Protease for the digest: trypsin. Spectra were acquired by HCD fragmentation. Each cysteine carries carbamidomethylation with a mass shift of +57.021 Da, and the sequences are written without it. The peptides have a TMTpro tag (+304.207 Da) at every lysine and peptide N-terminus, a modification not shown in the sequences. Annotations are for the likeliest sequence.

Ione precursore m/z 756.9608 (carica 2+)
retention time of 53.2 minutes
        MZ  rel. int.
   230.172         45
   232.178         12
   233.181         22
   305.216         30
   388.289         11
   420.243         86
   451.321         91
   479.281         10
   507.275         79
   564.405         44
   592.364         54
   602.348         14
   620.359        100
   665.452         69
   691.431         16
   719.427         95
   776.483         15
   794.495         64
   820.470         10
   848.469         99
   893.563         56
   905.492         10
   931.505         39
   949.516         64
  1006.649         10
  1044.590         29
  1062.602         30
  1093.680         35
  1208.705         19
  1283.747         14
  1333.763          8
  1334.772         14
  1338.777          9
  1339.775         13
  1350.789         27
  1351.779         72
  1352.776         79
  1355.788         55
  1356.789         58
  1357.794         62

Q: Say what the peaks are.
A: {"451.321": "y1", "564.405": "y2", "665.452": "y3", "794.495": "y4", "893.563": "y5", "1006.649": "y6", "1093.680": "y7", "420.243": "b1", "507.275": "b2", "620.359": "b3", "719.427": "b4", "848.469": "b5", "949.516": "b6", "1062.602": "b7", "776.483": "y4-H2O", "602.348": "b3-H2O", "931.505": "b6-H2O", "1044.590": "b7-H2O", "479.281": "a2", "592.364": "a3", "691.431": "a4", "820.470": "a5", "305.216": "whole tag"}

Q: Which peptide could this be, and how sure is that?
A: DSIVETLK, probability 0.99

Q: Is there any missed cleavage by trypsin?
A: No.

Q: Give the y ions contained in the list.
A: y1, y2, y3, y4, y5, y6 and y7.

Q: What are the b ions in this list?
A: b1, b2, b3, b4, b5, b6 and b7.

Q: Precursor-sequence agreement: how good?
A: Error in ppm: +1.0 (calculated m/z 756.9601).